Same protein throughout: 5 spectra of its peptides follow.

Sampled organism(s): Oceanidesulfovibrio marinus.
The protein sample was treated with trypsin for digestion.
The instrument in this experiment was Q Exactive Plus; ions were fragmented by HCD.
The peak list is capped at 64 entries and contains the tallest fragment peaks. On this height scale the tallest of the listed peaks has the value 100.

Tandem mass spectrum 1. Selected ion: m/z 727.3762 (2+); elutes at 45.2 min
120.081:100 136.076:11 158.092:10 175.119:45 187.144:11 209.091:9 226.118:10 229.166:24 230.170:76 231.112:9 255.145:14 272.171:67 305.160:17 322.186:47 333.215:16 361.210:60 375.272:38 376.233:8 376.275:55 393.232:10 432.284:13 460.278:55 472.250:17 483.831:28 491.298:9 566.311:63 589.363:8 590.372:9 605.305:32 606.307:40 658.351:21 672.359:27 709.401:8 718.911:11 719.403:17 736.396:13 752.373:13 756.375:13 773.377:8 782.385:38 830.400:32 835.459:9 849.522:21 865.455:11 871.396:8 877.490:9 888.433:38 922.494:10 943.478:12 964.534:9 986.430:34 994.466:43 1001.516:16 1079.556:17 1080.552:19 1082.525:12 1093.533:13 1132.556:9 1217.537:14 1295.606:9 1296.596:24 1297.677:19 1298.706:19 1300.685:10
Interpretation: [+229.1629]-MVPDTDLMFR (0.99)
Annotation: imm(F) = 120.081, y(1)-NH3 = 158.092, y(1) = 175.119, whole tag = 230.170, y(2)-NH3 = 305.160, y(2) = 322.186, a(1) = 333.215, b(1) = 361.210, a(2) = 432.284, b(2) = 460.278, y(4) = 566.311, b(4) = 672.359, y(6) = 782.385, b(6) = 888.433, y(8) = 994.466, b(7) = 1001.516, y(9) = 1093.533, b(8) = 1132.556

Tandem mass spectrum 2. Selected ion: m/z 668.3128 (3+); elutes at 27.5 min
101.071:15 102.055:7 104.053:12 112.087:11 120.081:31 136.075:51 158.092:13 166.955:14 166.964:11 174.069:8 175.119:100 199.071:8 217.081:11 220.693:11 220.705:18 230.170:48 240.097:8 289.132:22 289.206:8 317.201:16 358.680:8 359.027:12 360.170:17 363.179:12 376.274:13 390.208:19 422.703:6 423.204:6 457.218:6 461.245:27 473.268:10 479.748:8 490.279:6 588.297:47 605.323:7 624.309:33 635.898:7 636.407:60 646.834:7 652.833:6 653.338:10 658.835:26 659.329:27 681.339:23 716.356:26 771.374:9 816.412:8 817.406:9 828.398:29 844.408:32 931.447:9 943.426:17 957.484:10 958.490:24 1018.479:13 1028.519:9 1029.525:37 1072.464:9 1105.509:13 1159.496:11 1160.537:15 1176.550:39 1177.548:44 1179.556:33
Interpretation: [+229.1629]-GWDQQSEDGFYASQR (0.90)
Annotation: imm(Q) = 101.071, imm(E) = 102.055, imm(R-NH3) = 112.087, imm(F) = 120.081, imm(Y) = 136.075, y(1)-NH3 = 158.092, y(1) = 175.119, whole tag = 230.170, y(3) = 390.208, y(4) = 461.245, b(2) = 473.268, b(3) = 588.297, y(5) = 624.309, b(4) = 716.356, y(6) = 771.374, y(7) = 828.398, b(5) = 844.408, b(6) = 931.447, y(8) = 943.426, y(9) = 1072.464, y(10) = 1159.496

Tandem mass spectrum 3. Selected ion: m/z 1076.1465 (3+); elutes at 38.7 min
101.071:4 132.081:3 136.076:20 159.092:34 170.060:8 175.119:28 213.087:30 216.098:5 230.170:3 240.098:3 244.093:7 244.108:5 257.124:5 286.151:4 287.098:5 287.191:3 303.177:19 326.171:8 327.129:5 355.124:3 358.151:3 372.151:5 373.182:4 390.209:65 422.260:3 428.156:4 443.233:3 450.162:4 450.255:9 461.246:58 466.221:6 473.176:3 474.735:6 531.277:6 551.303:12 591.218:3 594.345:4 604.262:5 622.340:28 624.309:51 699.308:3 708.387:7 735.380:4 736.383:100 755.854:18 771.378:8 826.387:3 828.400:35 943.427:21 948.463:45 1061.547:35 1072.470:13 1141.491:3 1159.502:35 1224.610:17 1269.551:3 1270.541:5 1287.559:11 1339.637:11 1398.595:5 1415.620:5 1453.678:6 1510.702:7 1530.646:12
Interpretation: [+229.1629]-GYTANPDLYDNGWDQQSEDGFYASQR (0.99)
Annotation: imm(Q) = 101.071, imm(Y) = 136.076, imm(W) = 159.092, y(1) = 175.119, int(PD) = 213.087, int(QS) = 216.098, whole tag = 230.170, int(DQ) = 244.093, int(GW) = 244.108, int(QQ) = 257.124, y(2)-NH3 = 286.151, int(DNG) = 287.098, b(1) = 287.191, y(2) = 303.177, int(PDL) = 326.171, int(NPD) = 327.129, int(NGW) = 358.151, int(DQQ) = 372.151, y(3)-NH3 = 373.182, y(3) = 390.209, a(2) = 422.260, y(4)-H2O = 443.233, int(YDNG) = 450.162, b(2) = 450.255, y(4) = 461.246, int(DNGW) = 473.176, b(3) = 551.303, a(4) = 594.345, int(PDLYD) = 604.262, b(4) = 622.340, y(5) = 624.309, y(12)-H2O^2 = 699.308, a(5) = 708.387, b(5) = 736.383, y(6) = 771.378, y(7) = 828.400, y(8) = 943.427, b(7) = 948.463, b(8) = 1061.547, y(9) = 1072.470, y(10)-H2O = 1141.491, y(10) = 1159.502, b(9) = 1224.610, y(11)-H2O = 1269.551, y(11)-NH3 = 1270.541, y(11) = 1287.559, b(10) = 1339.637, y(12)-NH3 = 1398.595, y(12) = 1415.620, b(11) = 1453.678, b(12) = 1510.702, y(13) = 1530.646

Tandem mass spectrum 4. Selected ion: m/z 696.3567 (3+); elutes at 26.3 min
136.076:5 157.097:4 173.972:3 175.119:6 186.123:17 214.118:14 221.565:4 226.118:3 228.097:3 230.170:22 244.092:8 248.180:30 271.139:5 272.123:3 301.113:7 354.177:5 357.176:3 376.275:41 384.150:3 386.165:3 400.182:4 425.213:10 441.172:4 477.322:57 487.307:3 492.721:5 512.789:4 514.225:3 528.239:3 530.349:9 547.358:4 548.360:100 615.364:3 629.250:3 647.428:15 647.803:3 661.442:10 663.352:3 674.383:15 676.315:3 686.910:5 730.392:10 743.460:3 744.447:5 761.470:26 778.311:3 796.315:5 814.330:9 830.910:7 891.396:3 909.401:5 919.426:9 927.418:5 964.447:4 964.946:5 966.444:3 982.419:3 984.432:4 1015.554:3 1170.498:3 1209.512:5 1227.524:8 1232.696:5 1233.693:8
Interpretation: STGPGGGDGGALGADGVNVATK[+229.1629] (0.99)
Annotation: int(GV) = 157.097, int(VN-CO) = 186.123, int(VN) = 214.118, b(3)-H2O = 228.097, whole tag = 230.170, int(GAD) = 244.092, int(GVN) = 271.139, int(DGV) = 272.123, int(DGGA) = 301.113, int(LGAD) = 357.176, y(1) = 376.275, int(PGGGD) = 384.150, int(DGVN) = 386.165, b(5) = 400.182, int(PGGGDG) = 441.172, y(2) = 477.322, b(7) = 514.225, y(3)-H2O = 530.349, y(3) = 548.360, b(8) = 629.250, y(4) = 647.428, y(5)-H2O = 743.460, y(5)-NH3 = 744.447, y(5) = 761.470, b(11)-H2O = 796.315, b(11) = 814.330, b(12)-H2O = 909.401, b(12) = 927.418, b(13) = 984.432, y(8)-NH3 = 1015.554, b(15) = 1170.498, b(16)-H2O = 1209.512, b(16) = 1227.524

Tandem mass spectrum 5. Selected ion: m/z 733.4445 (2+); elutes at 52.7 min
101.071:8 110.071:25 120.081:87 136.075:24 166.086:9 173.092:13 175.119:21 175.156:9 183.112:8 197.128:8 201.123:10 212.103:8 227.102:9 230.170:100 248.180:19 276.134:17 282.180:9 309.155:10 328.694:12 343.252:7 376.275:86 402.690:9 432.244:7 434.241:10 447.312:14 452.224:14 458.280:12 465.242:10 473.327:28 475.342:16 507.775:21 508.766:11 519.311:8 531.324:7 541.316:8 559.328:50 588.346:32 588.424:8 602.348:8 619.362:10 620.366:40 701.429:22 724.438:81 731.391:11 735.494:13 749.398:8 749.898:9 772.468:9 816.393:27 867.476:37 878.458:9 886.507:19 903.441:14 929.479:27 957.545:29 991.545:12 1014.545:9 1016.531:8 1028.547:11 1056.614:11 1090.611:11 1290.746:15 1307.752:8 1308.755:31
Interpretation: [+229.1629]-W[+15.9949]GLEFLVK[+229.1629] (0.90)
Annotation: imm(F) = 120.081, whole tag = 230.170, y(1) = 376.275, b(1) = 432.244, y(2) = 475.342, y(3) = 588.424, b(3) = 602.348, p-H2O^2 = 724.438, b(4) = 731.391, y(4) = 735.494, b(5) = 878.458, b(6) = 991.545, b(7) = 1090.611

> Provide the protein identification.
Outer membrane homotrimeric porin (DQK91_00960, A0A6P1ZL49).

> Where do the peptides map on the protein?
GYTANPDLYDNGWDQQSEDGFYASQR (37-62), GWDQQSEDGFYASQR (48-62), STGPGGGDGGALGADGVNVATK (91-112), MVPDTDLMFR (119-128), WGLEFLVK (389-396).

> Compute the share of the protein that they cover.
66 of 534 residues, which is 12%.